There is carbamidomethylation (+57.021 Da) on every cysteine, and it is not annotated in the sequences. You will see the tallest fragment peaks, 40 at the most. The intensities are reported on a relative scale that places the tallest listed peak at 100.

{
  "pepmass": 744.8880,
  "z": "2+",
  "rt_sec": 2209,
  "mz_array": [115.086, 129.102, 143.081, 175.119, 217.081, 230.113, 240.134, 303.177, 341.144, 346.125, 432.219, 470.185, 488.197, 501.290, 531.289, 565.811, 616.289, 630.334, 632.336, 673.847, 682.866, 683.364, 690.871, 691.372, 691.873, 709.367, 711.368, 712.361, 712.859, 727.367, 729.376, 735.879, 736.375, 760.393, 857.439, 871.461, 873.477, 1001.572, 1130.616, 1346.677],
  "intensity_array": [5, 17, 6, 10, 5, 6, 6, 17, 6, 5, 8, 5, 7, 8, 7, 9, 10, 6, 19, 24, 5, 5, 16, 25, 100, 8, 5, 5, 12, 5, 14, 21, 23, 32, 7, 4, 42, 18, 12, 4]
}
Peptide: AASEEKLQTVEQR, probability 99%
Calculated monoisotopic mass: 1487.7580 Da
Precursor error: +2.3 ppm
Intensity explained: 64%
Residues the ladder does not order: none
Peak annotations:
m/z 175.12: y1
m/z 303.18: y2
m/z 432.22: y3
m/z 531.29: y4
m/z 632.34: y5
m/z 760.39: y6
m/z 873.48: y7
m/z 1001.57: y8
m/z 501.29: y8^2+
m/z 1130.62: y9
m/z 565.81: y9^2+
m/z 630.33: y10^2+
m/z 1346.68: y11
m/z 673.85: y11^2+
m/z 709.37: y12^2+
m/z 143.08: b2
m/z 230.11: b3
m/z 488.20: b5
m/z 616.29: b6
m/z 729.38: b7
m/z 857.44: b8
m/z 341.14: b4-18
m/z 470.19: b5-18
m/z 711.37: b7-18
m/z 115.09: a2
m/z 735.88: precursor-18^2+
m/z 736.38: precursor-17^2+
m/z 217.08: int. SE
m/z 346.13: int. SEE

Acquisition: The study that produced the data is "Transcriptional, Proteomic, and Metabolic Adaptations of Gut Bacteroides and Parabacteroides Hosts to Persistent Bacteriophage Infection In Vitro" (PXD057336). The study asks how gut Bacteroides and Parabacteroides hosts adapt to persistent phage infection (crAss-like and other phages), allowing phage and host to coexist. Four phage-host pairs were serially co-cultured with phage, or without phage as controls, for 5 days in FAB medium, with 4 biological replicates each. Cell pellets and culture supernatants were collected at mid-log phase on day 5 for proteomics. The protein sample was treated with trypsin for digestion. Spectra were acquired by HCD fragmentation; the instrument was Orbitrap Exploris 480.